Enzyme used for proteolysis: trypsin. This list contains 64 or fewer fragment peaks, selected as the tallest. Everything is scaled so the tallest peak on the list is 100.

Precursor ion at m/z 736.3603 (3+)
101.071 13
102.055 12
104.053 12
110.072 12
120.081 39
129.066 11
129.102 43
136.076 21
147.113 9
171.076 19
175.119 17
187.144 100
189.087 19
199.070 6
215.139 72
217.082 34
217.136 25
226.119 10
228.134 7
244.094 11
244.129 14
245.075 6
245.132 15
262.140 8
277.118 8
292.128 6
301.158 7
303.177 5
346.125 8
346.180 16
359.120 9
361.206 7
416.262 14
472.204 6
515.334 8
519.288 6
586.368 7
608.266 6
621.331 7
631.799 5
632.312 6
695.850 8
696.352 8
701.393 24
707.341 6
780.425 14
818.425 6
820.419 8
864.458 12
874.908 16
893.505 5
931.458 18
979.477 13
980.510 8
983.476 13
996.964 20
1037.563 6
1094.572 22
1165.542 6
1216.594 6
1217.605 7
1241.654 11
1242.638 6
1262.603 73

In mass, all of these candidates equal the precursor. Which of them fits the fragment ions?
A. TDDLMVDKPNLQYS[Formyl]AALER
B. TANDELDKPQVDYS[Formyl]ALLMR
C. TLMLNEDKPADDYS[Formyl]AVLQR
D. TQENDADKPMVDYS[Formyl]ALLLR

C
Ion types: b and y; matched: 2 for A, 1 for B, 17 for C and 1 for D.

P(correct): 0.90
What each peak is: 187.144 -> a2, 1262.603 -> y11, 215.139 -> b2, 217.082 -> internal-ED-28, 217.136 -> internal-LM-28, 701.393 -> y6, 136.076 -> imm. Y, 996.964 -> y17^2+, 931.458 -> y16^2+, 175.119 -> y1, 346.180 -> b3, 874.908 -> y15^2+, 245.132 -> internal-LM, 244.129 -> internal-DK, 416.262 -> y3, 101.071 -> imm. Q, 979.477 -> y8, 864.458 -> y7, 104.053 -> imm. M, 102.055 -> imm. E, 244.094 -> internal-NE, 359.120 -> internal-NED, 696.352 -> y12^2+ isotope, 515.334 -> y4, 695.850 -> y12^2+, 586.368 -> y5, 228.134 -> internal-LN, 1165.542 -> y10, 472.204 -> internal-LNED, 245.075 -> internal-ED, 631.799 -> y11^2+, 303.177 -> y2